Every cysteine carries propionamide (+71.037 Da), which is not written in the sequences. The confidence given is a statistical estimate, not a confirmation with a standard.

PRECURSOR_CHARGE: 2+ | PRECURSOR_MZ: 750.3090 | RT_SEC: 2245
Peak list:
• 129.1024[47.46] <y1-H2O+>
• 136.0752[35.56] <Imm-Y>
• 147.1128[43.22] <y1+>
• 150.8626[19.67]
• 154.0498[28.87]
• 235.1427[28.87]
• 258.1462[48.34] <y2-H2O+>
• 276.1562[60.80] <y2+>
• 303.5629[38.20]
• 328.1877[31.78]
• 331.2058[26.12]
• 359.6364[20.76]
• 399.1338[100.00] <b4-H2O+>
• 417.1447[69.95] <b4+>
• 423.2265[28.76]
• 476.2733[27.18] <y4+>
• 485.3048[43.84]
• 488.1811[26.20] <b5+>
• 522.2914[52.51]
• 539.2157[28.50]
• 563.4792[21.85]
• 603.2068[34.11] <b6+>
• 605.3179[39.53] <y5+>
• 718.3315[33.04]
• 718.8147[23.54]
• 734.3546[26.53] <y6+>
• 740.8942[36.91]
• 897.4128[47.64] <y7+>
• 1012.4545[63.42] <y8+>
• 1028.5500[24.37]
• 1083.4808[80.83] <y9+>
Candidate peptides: {"(-17.03)-QASM(+15.99)ADYEETVEK": "probable, 90%"}
PTMs: cyclisation to pyroglutamate on the N-terminus and oxidation on M4; Formula: C62H94N14O27S; Monoisotopic mass: 1498.6134 Da; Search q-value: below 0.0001; Protein match: Alpha-aminoadipic semialdehyde dehydrogenase (ALDH7A1, Q2KJC9); Species: Bos taurus

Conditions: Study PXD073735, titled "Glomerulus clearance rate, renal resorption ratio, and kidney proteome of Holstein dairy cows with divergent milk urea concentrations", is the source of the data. The sample originates from Bos taurus. Sample conditions: strain: German Holstein; material: kidney cortex and medulla; medium: total mixed ration, 15% crude protein. Digestion protease: trypsin. Tandem mass spectra were obtained on Q Exactive HF.